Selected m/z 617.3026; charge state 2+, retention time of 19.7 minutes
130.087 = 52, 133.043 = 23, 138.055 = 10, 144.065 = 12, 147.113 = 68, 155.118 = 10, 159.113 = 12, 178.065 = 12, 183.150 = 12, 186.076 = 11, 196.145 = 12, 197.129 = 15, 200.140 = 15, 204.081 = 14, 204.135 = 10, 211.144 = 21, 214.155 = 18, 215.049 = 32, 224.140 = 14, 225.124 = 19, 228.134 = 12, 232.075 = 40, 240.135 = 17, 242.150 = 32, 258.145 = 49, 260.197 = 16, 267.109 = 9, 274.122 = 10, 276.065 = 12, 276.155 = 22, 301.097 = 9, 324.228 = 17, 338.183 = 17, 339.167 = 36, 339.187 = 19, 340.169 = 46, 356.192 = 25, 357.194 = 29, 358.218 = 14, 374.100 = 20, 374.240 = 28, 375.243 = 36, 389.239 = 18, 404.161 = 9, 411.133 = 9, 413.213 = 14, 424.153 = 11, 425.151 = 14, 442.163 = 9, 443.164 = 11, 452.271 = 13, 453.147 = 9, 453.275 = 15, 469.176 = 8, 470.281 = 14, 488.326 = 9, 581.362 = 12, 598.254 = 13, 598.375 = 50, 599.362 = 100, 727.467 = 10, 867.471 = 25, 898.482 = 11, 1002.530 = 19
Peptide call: AC[Carbamidomethyl]C[Carbamidomethyl]DKPLLQ[Deamidated]K, firm
Modifications: carbamidomethylation on C2, carbamidomethylation on C3 and deamidation on Q9
Elemental formula: C51H88N14O17S2
Explained intensity: 26%
Bond coverage: 5 of 9
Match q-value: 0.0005
Source protein: Albumin (ALB, P35747)
Order not shown by the fragments: A1-C2, C3-D4, K5-L7
Assignments:
130.087 = 52 [y1-17], 133.043 = 23 [immonium C(cam)], 138.055 = 10 [none], 144.065 = 12 [none], 147.113 = 68 [y1], 155.118 = 10 [none], 159.113 = 12 [none], 178.065 = 12 [none], 183.150 = 12 [none], 186.076 = 11 [none], 196.145 = 12 [none], 197.129 = 15 [none], 200.140 = 15 [none], 204.081 = 14 [a2], 204.135 = 10 [none], 211.144 = 21 [none], 214.155 = 18 [none], 215.049 = 32 [none], 224.140 = 14 [none], 225.124 = 19 [none], 228.134 = 12 [none], 232.075 = 40 [b2], 240.135 = 17 [none], 242.150 = 32 [none], 258.145 = 49 [y2-18], 260.197 = 16 [none], 267.109 = 9 [none], 274.122 = 10 [none], 276.065 = 12 [none], 276.155 = 22 [y2], 301.097 = 9 [none], 324.228 = 17 [int PLL], 338.183 = 17 [none], 339.167 = 36 [none], 339.187 = 19 [none], 340.169 = 46 [none], 356.192 = 25 [none], 357.194 = 29 [none], 358.218 = 14 [none], 374.100 = 20 [none], 374.240 = 28 [none], 375.243 = 36 [none], 389.239 = 18 [y3], 404.161 = 9 [int C[Carbamidomethyl]DK], 411.133 = 9 [none], 413.213 = 14 [none], 424.153 = 11 [none], 425.151 = 14 [none], 442.163 = 9 [none], 443.164 = 11 [none], 452.271 = 13 [none], 453.147 = 9 [none], 453.275 = 15 [none], 469.176 = 8 [none], 470.281 = 14 [none], 488.326 = 9 [none], 581.362 = 12 [none], 598.254 = 13 [none], 598.375 = 50 [none], 599.362 = 100 [none], 727.467 = 10 [y6], 867.471 = 25 [none], 898.482 = 11 [none], 1002.530 = 19 [y8]

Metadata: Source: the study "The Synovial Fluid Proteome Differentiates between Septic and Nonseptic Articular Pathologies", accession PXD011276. The specimen is from Equus caballus. The enzyme used for digestion was trypsin. MS used: Q Exactive.